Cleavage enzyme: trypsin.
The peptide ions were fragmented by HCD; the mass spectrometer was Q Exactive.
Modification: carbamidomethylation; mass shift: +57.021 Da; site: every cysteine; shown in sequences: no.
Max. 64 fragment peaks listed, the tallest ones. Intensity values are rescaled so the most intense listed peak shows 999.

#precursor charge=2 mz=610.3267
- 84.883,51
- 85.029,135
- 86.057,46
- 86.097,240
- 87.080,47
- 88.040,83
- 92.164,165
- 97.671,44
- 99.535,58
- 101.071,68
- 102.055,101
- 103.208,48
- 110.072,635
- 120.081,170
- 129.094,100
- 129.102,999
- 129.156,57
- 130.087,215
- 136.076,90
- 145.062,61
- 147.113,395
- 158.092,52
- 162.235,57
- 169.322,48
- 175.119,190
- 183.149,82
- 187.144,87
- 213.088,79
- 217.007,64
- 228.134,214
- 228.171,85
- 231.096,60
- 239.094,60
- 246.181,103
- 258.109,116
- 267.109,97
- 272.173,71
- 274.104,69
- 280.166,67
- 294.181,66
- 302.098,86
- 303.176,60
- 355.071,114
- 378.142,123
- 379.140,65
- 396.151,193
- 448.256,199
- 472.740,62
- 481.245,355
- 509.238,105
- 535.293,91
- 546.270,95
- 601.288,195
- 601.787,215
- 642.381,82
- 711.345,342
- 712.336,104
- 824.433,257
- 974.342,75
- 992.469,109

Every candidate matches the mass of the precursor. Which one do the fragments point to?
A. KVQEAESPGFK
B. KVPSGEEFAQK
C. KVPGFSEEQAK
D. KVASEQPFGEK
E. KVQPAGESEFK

Candidate A: KVQEAESPGFK.

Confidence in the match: 0.99
Marked peaks: {"147.113": "y1", "294.181": "y2", "448.256": "y4", "535.293": "y5", "992.469": "y9", "546.270": "y10^2", "228.171": "b2", "129.102": "y1-H2O", "130.087": "y1-NH3", "101.071": "imm. Q", "102.055": "imm. E", "120.081": "imm. F"}